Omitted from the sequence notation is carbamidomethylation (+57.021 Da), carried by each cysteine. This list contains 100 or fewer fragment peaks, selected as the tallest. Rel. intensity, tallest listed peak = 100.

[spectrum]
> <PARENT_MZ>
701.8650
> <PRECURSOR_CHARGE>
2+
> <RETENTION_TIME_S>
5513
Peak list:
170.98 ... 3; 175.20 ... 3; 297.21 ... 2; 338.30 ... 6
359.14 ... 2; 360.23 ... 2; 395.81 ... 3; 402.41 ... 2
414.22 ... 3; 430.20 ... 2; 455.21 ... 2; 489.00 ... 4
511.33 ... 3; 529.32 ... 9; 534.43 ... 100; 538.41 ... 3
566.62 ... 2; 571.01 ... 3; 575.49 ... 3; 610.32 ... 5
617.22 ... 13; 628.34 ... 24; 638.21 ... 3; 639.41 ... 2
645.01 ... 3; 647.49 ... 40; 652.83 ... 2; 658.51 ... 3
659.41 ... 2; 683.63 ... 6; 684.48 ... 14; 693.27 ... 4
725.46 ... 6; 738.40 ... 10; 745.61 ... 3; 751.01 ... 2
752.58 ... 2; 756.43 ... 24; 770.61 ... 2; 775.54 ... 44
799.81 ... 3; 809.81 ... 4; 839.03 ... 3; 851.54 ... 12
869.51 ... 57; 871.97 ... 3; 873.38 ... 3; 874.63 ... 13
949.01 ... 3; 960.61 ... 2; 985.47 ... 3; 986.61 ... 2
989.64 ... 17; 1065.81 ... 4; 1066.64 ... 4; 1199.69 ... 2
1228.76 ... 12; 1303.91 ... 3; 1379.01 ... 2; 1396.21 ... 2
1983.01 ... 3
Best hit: VAGGEDVQLPVYR (prob. 99%)
PTMs: none
Elemental formula: C62H99N17O20
Error: -7.0 ppm
Cleavages seen: 8 of 12
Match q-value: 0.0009
Protein's organism: Desulfonema limicola
Fragment matches:
175.20 y1
338.30 y2
534.43 y4
647.49 y5
775.54 y6
874.63 y7
989.64 y8
617.22 y11^2+
414.22 b5
529.32 b6
628.34 b7
756.43 b8
869.51 b9
1065.81 b11
1228.76 b12
511.33 b6-H2O
610.32 b7-H2O
738.40 b8-H2O
851.54 b9-H2O

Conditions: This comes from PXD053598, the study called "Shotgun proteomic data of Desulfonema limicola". Organism: Desulfonema limicola str. Jadebusen. enzyme=trypsin. MS instrument: Bruker Daltonics amaZon series. The fragment scans are low resolution (about ±0.5 m/z).